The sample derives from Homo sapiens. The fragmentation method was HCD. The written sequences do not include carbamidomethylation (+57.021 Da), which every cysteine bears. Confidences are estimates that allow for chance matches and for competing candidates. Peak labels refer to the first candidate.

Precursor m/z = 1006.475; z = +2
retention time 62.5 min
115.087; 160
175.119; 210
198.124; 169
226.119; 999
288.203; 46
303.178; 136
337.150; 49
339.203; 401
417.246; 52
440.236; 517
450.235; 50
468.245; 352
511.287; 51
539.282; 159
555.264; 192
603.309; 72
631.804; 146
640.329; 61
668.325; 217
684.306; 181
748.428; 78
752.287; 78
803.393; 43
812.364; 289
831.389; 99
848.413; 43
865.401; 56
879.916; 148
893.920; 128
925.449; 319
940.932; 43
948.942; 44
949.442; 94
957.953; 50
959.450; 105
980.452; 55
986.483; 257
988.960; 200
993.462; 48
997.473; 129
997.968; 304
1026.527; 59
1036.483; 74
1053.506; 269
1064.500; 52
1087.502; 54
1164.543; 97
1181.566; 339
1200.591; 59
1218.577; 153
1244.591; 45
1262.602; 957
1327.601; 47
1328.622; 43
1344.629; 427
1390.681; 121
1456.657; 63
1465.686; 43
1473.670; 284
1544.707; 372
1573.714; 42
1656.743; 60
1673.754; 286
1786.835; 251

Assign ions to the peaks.
y(1)+ +R = 175.119; y(2)+ +Q = 303.178; y(3)+ +H = 440.236; y(4)+ +D = 555.264; y(5)+ +E = 684.306; y(6)+ +Q = 812.364; y(7)+ +L = 925.449; y(8)+ +Q = 1053.506; y(9)+ +Q = 1181.566; y(10)+ +Y = 1344.629; y(11)+ +E = 1473.670; y(12)+ +A = 1544.707; y(13)+ +E = 1673.754; y(14)+ +L = 1786.835; y(14)++ = 893.920; y(15)++ +Q = 957.953; b(2)+ +PQ = 226.119; b(3)+ +L = 339.203; b(4)+ +E = 468.245; b(5)+ +A = 539.282; b(6)+ +E = 668.325; b(7)+ +Y = 831.389; b(8)+ +Q = 959.450; b(9)+ +Q = 1087.502; b(10)+ +L = 1200.591; y(8)-NH3+ = 1036.483; y(9)-NH3+ = 1164.543; y(10)-NH3+ = 1327.601; y(11)-NH3+ = 1456.657; y(15)-H2O++ = 948.942; y(15)-NH3++ = 949.442; b(4)-H2O+ = 450.235; a(2)+ = 198.124; a(5)+ = 511.287; a(6)+ = 640.329; a(7)+ = 803.393; parent-H2O++ = 997.473; parent-NH3++ = 997.968

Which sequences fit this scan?
PQLEAEYQQLQEDHQR
Probability correct: 99%